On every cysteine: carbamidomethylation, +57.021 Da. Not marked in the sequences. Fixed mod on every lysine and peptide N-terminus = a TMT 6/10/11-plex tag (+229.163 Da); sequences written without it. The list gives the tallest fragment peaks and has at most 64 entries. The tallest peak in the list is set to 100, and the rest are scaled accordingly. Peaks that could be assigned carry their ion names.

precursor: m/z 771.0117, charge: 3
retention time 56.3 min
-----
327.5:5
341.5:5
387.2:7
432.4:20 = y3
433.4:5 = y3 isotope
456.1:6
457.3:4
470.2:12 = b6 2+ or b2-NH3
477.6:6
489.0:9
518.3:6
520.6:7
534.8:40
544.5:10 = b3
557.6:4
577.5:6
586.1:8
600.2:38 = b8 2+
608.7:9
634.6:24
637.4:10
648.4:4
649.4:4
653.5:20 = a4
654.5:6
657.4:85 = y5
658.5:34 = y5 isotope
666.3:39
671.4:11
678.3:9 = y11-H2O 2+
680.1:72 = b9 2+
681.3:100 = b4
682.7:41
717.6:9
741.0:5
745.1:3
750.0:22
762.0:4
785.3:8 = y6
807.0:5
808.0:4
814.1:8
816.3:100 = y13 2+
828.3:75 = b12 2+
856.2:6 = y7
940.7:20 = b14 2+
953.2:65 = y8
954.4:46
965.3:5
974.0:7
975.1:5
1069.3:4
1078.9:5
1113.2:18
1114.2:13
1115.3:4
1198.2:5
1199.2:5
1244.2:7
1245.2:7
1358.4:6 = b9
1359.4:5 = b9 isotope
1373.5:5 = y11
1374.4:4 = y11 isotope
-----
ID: AWGHPCEMCPAQPQPCR
Confidence in the match: very high, 99%
Mods: only the fixed ones
Monoisotopic mass: 2310.0118 Da
Precursor error: +0.7 ppm
Share of listed intensity explained: 61%
Bond coverage: 9 of 16
Protein match: Fibrillin-2 (FBN2, P35556)

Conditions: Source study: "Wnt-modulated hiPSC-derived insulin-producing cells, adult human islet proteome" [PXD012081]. The sample under study is from Homo sapiens. The enzyme used for digestion was trypsin. Data were collected with CID fragmentation on Orbitrap Fusion. Fragment masses are of low resolution, good to about 0.5 m/z.